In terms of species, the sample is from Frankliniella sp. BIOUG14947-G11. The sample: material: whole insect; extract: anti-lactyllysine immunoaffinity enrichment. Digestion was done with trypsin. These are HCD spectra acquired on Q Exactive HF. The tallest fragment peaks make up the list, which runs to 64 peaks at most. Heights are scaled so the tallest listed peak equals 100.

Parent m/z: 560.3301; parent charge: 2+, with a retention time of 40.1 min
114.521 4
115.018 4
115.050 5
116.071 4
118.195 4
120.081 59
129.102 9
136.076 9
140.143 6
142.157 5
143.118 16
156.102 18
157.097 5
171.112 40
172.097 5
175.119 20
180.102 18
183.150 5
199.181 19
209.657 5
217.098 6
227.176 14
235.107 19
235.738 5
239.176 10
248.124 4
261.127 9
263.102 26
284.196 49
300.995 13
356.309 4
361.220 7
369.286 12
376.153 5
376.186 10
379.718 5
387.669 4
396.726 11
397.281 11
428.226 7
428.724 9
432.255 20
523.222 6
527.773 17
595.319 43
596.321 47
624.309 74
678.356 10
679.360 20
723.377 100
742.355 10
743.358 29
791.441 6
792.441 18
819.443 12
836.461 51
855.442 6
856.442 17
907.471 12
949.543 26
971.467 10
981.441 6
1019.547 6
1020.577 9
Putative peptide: VALIVGQTYR
Estimated probability: 99%
Formula: C51H86N14O14 | Theoretical neutral mass: 1118.6448 Da | Mass error: +0.8 ppm | Explained intensity: 39% | Cleavages seen: 6 of 9 | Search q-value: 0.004 | Order not shown by the fragments: G6-Y9
Peak annotations: 136.076: Y immonium, 143.118: a2, 171.112: b2, 175.119: y1, 284.196: b3, 369.286: a4, 397.281: b4, 624.309: y5, 723.377: y6, 836.461: y7, 949.543: y8, 1020.577: y9